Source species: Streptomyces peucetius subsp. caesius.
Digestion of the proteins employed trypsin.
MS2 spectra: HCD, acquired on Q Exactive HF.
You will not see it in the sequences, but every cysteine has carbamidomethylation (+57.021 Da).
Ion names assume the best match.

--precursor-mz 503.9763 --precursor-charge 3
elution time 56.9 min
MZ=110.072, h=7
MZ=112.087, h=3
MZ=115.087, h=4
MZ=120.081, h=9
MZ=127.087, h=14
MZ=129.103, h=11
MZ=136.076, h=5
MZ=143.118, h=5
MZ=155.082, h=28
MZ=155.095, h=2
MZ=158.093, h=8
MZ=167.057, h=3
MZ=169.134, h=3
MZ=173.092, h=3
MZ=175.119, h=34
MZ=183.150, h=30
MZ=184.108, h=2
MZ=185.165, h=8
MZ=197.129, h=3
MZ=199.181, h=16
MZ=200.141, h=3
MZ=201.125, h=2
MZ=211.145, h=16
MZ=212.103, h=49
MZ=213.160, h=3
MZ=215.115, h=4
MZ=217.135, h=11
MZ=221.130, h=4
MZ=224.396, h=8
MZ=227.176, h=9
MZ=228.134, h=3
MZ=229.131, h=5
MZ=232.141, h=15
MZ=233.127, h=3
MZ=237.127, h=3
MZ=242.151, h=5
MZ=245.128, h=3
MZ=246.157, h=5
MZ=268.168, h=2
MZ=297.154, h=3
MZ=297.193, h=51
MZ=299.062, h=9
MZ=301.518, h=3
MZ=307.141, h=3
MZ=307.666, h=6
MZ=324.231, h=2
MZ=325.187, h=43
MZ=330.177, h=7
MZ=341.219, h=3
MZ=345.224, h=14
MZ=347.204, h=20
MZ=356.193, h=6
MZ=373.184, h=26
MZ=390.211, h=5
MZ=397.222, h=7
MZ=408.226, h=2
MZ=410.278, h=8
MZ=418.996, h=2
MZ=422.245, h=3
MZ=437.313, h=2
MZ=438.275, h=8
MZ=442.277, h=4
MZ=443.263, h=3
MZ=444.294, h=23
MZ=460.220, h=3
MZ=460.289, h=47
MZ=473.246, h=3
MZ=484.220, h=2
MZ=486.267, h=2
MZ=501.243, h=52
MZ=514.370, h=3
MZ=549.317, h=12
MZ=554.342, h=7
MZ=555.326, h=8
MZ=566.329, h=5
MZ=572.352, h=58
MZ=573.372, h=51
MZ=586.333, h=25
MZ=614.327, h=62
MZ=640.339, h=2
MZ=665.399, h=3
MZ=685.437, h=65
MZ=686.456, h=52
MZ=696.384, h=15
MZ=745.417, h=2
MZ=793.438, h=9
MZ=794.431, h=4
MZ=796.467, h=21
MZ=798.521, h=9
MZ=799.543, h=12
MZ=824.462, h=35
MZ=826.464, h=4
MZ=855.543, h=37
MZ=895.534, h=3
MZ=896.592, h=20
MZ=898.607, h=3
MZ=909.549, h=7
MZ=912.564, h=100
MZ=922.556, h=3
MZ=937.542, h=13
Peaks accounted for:
* 614.33 = b5+
* 686.46 = y6+
* 501.24 = b4+
* 573.37 = y5+
* 460.29 = y4+
* 824.46 = b7+
* 175.12 = y1+
* 373.18 = b3+
* 586.33 = a5+
* 796.47 = a7+
* 347.20 = y3+
* 896.59 = y8+
* 937.54 = b8+
* 799.54 = y7+
* 158.09 = y1-NH3+
* 330.18 = y3-NH3+
* 909.55 = a8+
* 307.67 = b5++
* 356.19 = b6++
* 229.13 = y2-NH3+
* 246.16 = y2+
* 442.28 = y4-H2O+
* 112.09 = Imm-R-NH3
* 473.25 = a4+
* 443.26 = y4-NH3+
* 324.23 = internal LPI
* 437.31 = internal LPII
* 484.22 = b4-NH3+
Candidate: RTDQLPIILLTAR
Reliability: secure
Mods: none | Formula: C67H120N20O19 | Precursor error: +2.1 ppm | Explained intensity: 39% | From protein: Two-component system response regulator AfsQ1 (afsQ1, A0ABY6IHY3) | Protein positions: 69-81 | Species: Streptomyces peucetius | Measured neutral mass: 1508.907 Da | Order not fixed by the main ion series: R1-D3